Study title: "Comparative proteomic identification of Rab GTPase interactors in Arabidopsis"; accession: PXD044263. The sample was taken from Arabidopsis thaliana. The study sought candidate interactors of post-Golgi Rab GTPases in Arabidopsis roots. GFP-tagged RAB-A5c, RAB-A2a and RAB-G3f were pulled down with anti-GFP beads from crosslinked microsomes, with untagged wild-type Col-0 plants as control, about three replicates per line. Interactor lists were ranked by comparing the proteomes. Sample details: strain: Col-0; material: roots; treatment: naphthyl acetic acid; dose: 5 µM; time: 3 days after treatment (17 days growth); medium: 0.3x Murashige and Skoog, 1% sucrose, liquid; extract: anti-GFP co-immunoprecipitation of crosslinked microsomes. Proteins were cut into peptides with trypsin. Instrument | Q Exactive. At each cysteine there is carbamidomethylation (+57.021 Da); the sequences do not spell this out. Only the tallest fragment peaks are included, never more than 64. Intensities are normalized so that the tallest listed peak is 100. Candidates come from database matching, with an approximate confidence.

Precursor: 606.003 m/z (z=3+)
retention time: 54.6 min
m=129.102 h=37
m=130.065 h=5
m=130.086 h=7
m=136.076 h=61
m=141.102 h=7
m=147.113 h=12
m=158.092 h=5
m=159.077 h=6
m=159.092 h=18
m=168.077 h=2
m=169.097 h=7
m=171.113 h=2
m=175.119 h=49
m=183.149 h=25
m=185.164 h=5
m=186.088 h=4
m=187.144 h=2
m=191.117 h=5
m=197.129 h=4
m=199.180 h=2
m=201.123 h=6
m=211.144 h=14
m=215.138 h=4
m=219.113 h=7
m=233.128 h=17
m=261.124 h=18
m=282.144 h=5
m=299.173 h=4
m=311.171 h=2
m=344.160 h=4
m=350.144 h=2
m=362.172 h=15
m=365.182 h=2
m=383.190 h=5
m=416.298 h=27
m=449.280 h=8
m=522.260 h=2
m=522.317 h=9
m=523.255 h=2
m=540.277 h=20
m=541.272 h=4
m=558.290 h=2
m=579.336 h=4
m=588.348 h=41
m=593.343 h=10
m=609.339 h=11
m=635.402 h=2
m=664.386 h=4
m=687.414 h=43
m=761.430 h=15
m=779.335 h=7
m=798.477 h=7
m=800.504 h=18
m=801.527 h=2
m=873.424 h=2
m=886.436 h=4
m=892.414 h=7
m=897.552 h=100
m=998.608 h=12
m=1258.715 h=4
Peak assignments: {"y1": 175.12, "y3": 416.30, "y5": 588.35, "y6": 687.41, "y7": 800.50, "y8": 897.55, "y8++": 449.28, "y9": 998.61, "y11": 1258.72, "b2": 186.09, "b3": 299.17, "b6": 558.29, "b2-H2O": 168.08, "b3-NH3": 282.14, "b4-NH3": 383.19, "b6-H2O": 540.28, "a2": 158.09, "TG internal": 159.08, "GL internal": 171.11, "PL-CO internal": 183.15, "LT-CO internal": 187.14, "LT-H2O internal": 197.13, "PL internal": 211.14, "LT internal": 215.14, "PY-CO internal": 233.13, "PY internal": 261.12, "TPY-H2O internal": 344.16, "TPY internal": 362.17, "imm(Y)": 136.08}
Top hit: QGLTGTPYTPLVGDIKR (secure, 99%)
Calculated monoisotopic mass: 1814.9890 Da
Residues whose order the peaks leave open: Q1-G2, T4-T6, P7-Y8, G13-D14, I15-K16